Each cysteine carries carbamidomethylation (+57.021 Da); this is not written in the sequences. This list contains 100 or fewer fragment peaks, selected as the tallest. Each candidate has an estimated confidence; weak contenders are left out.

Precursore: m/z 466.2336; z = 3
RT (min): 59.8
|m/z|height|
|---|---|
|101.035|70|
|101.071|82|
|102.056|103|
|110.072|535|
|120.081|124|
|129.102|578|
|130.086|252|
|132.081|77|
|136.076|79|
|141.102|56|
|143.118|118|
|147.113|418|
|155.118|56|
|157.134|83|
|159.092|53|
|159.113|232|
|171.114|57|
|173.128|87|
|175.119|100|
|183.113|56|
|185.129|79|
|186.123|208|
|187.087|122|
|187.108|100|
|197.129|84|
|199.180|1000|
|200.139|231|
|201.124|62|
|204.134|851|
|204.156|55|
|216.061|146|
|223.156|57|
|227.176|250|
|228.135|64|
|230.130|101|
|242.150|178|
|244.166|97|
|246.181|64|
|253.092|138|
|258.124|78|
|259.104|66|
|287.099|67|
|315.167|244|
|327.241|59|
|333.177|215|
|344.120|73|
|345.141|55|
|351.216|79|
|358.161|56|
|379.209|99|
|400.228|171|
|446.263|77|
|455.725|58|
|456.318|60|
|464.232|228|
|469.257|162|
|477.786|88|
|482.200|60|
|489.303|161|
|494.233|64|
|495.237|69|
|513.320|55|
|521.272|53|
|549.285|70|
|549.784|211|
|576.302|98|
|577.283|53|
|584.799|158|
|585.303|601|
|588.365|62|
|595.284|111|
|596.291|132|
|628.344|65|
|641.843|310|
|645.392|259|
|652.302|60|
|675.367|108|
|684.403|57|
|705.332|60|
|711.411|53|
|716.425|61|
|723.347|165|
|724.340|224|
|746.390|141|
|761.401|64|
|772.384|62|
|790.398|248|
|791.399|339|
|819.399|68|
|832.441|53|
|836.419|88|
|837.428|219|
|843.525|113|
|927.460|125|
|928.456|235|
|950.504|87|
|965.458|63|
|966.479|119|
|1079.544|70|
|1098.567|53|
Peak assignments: 147.11 y1; 159.11 y3++; 244.17 y5++; 711.41 y7; 469.26 y9++; 258.12 b2; 129.10 y1-H2O; 130.09 y1-NH3; 200.14 y2-H2O; 201.12 y2-NH3; 230.13 a2; 102.06 immonium E; 110.07 immonium H; 159.09 immonium W
Putative peptide: AWDSPESHIGVAK - 0.75 or something else - 0.25
Neutral mass: 1395.679 Da

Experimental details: The sample was digested using trypsin. The experiment used HCD for fragmentation.